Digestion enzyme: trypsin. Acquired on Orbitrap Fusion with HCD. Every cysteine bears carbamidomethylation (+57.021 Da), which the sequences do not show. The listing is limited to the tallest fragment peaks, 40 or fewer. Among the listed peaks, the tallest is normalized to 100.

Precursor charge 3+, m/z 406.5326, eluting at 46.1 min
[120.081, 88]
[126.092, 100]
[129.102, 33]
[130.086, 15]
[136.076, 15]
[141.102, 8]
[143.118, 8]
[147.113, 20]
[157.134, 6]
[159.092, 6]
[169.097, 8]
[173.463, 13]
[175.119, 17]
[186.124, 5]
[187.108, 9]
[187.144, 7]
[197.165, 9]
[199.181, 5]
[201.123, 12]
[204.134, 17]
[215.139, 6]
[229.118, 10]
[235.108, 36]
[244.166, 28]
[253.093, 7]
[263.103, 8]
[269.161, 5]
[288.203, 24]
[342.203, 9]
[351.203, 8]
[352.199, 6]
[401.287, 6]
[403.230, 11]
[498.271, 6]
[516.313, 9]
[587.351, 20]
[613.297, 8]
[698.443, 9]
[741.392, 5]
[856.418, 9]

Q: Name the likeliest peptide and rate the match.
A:
1. VDFDKDFFGK	99%

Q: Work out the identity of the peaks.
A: 120.081 [imm(F)], 129.102 [y1-18], 130.086 [y1-17], 147.113 [y1], 186.124 [y2-18], 187.108 [a2], 204.134 [y2], 351.203 [y3], 498.271 [y4], 613.297 [y5], 741.392 [y6], 856.418 [y7]

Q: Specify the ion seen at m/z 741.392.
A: The annotation at m/z 741.392 is y6, which stands for the last 6 residues (KDFFGK), charge 1+.

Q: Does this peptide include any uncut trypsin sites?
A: 1; cleavage was missed after K5.